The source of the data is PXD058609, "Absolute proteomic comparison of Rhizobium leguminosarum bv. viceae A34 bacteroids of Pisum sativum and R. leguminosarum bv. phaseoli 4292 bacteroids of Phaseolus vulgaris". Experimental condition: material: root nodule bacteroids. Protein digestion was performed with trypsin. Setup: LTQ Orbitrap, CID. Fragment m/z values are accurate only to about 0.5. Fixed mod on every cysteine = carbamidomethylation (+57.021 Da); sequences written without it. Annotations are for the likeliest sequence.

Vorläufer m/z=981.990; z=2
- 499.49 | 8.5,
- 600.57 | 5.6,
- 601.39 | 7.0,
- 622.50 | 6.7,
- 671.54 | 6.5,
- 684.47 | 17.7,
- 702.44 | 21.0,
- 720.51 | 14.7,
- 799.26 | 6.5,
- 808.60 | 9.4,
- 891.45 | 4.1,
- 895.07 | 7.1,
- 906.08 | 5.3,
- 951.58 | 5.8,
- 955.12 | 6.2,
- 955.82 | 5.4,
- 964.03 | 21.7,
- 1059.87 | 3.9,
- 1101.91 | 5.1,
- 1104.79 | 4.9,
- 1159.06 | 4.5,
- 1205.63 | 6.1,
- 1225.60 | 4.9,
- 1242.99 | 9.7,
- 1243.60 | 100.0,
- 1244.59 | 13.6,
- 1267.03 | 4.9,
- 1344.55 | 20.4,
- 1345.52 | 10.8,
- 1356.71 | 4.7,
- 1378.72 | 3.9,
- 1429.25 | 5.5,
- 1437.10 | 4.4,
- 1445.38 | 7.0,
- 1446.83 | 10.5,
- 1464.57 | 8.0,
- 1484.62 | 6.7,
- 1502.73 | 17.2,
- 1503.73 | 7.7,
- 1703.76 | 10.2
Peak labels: 1243.60 = y13 | 702.44 = b7-H2O | 1344.55 = y14 | 1502.73 = y16 | 720.51 = b7 | 1244.59 = y13+i | 1446.83 = b15-H2O | 1703.76 = b18 | 808.60 = y17^2 | 499.49 = y5 | 1464.57 = b15 | 1503.73 = y16+i | 601.39 = b6-H2O | 1484.62 = y16-H2O | 622.50 = y13^2 | 671.54 = y7 | 600.57 = y6 | 1225.60 = y13-H2O
Potential peptides: {"FAELGTTPSSDADATPAALK": "firm"}
PTMs: none
Monoisotopic mass: 1961.9582 Da
Intensity explained: 64%
Cleavages seen: 8 of 19
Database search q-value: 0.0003